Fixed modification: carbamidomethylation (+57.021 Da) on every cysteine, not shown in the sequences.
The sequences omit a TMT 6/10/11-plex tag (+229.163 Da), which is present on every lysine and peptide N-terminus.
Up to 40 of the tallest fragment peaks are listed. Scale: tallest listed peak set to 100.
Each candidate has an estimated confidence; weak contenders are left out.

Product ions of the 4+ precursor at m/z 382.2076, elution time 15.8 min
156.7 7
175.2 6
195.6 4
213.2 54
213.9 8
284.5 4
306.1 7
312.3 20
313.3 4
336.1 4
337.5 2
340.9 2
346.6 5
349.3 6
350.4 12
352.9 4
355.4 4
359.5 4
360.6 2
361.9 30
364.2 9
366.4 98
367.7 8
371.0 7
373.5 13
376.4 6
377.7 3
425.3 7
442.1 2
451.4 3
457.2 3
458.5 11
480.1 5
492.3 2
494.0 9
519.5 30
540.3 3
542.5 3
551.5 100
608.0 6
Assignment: GRVPEM[+15.9949]ADLHR
Confidence: 99%
Chemical formula: C61[13C]4H109N20[15N]O19S
Monoisotopic mass: 1524.8034 Da
Error: -1.4 ppm
Backbone bonds with an ion: 6 of 10
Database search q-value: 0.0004
Protein's organism: Homo sapiens
Residues whose order the peaks leave open: G1-R2, V3-M6
Assignments:
* 175.2 = y1
* 213.2 = y3++
* 312.3 = y2
* 361.9 = y9+++
* 458.5 = b6++
* 494.0 = b7++
* 540.3 = y4
* 551.5 = b8++
* 608.0 = b9++

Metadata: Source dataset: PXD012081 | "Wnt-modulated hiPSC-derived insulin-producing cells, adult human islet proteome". The analysed material came from Homo sapiens. Experimental condition: run type: fraction series; material: hiPSC-derived pancreatic endocrine cells and adult pancreatic islets (mixed in TMT pool); extract: basic pH reversed-phase peptide fraction. Digestion was done with trypsin. Instrument: Orbitrap Fusion, CID. Fragments were measured at unit resolution, so match them within 0.5 m/z.